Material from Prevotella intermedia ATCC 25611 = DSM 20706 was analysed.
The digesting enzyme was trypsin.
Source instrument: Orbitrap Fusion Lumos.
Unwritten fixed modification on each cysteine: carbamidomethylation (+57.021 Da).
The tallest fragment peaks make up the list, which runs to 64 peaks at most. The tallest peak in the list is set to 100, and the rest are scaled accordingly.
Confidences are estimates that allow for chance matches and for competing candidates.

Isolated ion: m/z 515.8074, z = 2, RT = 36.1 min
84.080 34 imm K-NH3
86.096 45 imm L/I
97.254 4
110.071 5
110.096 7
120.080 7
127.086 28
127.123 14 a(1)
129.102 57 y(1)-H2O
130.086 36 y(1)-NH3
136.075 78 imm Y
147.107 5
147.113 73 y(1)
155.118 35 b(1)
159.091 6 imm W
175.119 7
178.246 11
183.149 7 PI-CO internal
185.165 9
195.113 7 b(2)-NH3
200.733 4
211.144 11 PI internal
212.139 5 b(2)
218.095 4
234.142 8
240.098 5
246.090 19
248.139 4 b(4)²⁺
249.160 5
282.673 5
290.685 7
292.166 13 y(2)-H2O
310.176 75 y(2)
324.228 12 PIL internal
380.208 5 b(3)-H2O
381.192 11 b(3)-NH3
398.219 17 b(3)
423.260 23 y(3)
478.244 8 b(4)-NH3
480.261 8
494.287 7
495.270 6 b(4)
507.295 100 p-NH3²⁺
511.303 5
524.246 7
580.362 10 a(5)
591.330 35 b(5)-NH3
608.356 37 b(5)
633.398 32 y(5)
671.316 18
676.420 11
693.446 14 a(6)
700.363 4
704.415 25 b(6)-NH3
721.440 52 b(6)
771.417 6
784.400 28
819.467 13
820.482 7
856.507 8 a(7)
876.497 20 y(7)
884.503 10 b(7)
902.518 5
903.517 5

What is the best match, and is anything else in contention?
[Delta:H(2)C(2)]-KGWPILYK
How sure: very likely
Not ruled out: none close

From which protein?
Peptidase M16 (CTM58_01135, A0A2M8TSA9), residues 551 to 558; number of other genes with the same peptide: 13.

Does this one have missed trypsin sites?
It contains 1, located after K1.

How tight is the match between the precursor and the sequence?
m/z calculated: 515.8078. Resulting error: -0.9 ppm.